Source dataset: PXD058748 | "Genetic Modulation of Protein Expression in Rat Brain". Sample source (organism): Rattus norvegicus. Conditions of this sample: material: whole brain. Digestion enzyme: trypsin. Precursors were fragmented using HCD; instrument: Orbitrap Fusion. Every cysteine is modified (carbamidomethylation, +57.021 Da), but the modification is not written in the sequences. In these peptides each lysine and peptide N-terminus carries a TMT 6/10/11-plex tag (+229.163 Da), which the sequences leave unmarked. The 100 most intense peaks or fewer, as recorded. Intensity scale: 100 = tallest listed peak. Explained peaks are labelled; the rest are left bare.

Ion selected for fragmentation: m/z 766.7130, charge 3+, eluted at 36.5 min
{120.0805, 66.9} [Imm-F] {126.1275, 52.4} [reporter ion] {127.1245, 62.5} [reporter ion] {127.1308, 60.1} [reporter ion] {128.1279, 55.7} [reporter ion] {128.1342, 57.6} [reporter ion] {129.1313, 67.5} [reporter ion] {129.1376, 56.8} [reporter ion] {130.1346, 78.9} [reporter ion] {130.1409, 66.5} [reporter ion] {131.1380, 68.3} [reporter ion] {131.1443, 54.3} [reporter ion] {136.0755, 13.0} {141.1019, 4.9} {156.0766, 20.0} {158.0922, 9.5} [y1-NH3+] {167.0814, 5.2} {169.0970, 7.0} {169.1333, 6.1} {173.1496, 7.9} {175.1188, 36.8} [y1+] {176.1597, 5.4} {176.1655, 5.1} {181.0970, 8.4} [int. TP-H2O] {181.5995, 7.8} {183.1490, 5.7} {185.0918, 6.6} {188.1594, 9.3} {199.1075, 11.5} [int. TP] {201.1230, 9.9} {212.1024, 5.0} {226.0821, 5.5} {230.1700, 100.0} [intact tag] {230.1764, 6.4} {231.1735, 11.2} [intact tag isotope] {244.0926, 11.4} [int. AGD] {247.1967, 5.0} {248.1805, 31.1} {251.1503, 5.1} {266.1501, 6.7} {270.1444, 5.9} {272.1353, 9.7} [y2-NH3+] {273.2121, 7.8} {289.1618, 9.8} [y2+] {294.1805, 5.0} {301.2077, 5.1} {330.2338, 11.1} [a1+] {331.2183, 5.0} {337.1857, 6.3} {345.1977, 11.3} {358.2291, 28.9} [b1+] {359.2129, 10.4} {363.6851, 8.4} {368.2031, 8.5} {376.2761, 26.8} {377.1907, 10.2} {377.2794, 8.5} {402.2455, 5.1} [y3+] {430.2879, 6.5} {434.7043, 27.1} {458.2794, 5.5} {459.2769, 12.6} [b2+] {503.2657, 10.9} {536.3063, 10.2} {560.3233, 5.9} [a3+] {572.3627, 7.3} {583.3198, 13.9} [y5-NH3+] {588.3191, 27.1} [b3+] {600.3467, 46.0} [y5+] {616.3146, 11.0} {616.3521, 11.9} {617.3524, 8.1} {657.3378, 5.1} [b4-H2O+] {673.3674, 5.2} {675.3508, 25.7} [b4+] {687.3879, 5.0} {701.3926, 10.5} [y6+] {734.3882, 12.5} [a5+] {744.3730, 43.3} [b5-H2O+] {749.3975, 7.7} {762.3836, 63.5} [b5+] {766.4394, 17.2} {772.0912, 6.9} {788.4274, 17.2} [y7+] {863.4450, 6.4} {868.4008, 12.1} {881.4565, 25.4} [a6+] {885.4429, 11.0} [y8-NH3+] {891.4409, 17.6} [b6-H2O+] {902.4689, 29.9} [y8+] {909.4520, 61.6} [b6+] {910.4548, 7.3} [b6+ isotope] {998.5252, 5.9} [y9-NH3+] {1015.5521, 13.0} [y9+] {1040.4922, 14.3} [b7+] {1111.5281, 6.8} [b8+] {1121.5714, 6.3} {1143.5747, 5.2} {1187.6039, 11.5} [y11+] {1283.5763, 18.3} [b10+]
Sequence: QTESSFMAGDINSTPTLNR
Probability correct: 99%
Mods: only the fixed ones; Molecular formula: C93[13C]4H157N26[15N]O35S; Mass error: +0.5 ppm; Matched intensity: 76%; Bond coverage: 16 of 18; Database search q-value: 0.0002; Protein: Adhesion G protein-coupled receptor L1 (Adgrl1, O88917); Observed mass: 2297.117 Da